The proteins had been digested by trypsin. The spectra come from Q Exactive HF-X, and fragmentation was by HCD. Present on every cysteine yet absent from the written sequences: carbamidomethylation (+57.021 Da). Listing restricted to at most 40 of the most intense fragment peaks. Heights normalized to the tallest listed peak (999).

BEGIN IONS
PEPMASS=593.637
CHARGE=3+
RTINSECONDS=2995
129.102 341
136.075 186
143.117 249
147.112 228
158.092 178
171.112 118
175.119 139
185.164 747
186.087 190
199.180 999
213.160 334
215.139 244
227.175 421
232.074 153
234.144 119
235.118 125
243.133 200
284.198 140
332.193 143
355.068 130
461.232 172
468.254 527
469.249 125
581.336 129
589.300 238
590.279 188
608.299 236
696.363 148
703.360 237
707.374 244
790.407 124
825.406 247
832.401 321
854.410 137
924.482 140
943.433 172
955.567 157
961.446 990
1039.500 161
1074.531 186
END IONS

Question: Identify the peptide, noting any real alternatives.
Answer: VIAVNNEDVEDLPHSK - 99%

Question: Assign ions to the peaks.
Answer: y1-H2O (129.10), y1 (147.11), a2 (185.16), b2 (213.16), y2 (234.14), b3 (284.20), y4 (468.25), y5 (581.34), y6 (696.36), y7 (825.41), y8 (924.48), y9 (1039.50)

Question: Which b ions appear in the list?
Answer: b2 and b3.

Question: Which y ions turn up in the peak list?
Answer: y1, y2, y4, y5, y6, y7, y8 and y9.

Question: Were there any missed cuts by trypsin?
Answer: Zero missed sites.